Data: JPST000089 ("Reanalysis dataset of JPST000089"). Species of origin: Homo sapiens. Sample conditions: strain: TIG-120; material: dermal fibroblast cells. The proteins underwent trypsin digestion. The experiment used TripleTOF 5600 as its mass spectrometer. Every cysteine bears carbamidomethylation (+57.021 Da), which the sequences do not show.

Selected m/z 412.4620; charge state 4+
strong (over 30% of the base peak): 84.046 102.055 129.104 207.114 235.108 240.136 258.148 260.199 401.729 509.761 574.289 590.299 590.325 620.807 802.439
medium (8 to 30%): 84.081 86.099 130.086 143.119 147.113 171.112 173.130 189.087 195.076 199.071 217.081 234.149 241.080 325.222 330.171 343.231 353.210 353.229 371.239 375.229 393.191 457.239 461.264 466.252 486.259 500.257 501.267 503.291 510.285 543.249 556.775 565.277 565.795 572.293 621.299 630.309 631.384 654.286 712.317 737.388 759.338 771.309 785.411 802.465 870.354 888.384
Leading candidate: VASLEESEGNKQDLK, 0.99
Elemental formula: C68H115N19O28; Intensity explained: 53%; Backbone bonds with an ion: 12 of 14; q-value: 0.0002; Measured neutral mass: 1645.819 Da
Identified fragments: 260.199 (y2+), 258.148 (b3+), 509.761 (y9++), 102.055 (imm. E), 240.136 (b3-H2O+), 84.046 (imm. E-H2O), 574.289 (y10++), 129.104 (y1-H2O+), 401.729 (y7++), 802.439 (y7+), 565.277 (y10-H2O++), 84.081 (imm. K-NH3), 147.113 (y1+), 466.252 (y8++), 86.099 (imm. L/I), 171.112 (b2+), 143.119 (a2+), 630.309 (y11-NH3++), 130.086 (y1-NH3+), 371.239 (b4+), 330.171 (internal SLE), 631.384 (y5+), 486.259 (y4-NH3+), 503.291 (y4+), 457.239 (y8-H2O++), 375.229 (y3+), 785.411 (y7-NH3+)